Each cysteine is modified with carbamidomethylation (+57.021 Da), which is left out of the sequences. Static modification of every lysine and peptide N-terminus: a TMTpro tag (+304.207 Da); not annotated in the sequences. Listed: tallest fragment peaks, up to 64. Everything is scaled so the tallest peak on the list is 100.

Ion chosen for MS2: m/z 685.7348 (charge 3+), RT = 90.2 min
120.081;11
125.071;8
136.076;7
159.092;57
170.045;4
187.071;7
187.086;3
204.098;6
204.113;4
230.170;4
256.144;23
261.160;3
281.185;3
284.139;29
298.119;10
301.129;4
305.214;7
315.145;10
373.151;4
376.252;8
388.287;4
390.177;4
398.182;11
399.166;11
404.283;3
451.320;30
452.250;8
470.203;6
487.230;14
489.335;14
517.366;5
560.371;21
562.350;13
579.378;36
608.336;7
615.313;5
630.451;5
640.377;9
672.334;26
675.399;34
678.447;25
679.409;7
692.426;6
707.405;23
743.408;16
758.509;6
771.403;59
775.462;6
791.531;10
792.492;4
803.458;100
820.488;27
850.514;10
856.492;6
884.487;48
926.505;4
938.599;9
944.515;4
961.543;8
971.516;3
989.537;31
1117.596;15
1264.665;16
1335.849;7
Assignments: [(803.458, "b5"), (159.092, "W immonium"), (579.378, "y2"), (675.399, "b4"), (989.537, "b6"), (451.320, "y1"), (678.447, "y3"), (560.371, "b3"), (1264.665, "b8"), (1117.596, "b7"), (489.335, "b2"), (562.350, "y2-NH3"), (120.081, "F immonium"), (791.531, "y4"), (315.145, "QW internal"), (938.599, "y5"), (961.543, "a6"), (376.252, "b1"), (305.214, "cleaved tag"), (187.071, "AD internal"), (775.462, "a5"), (261.160, "FL internal")]
Candidates:
#1 ALADQWQFLVQK, 99%
Calculated monoisotopic mass: 2054.1810 Da | Bonds covered: 11 of 11 | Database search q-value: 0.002 | Precursor neutral mass: 2054.183 Da | Specificity: one end was not made by the enzyme | Residues the ladder does not order: none

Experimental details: Species sampled: Rattus norvegicus. Cleavage enzyme: trypsin. The peptides were measured on Q Exactive HF.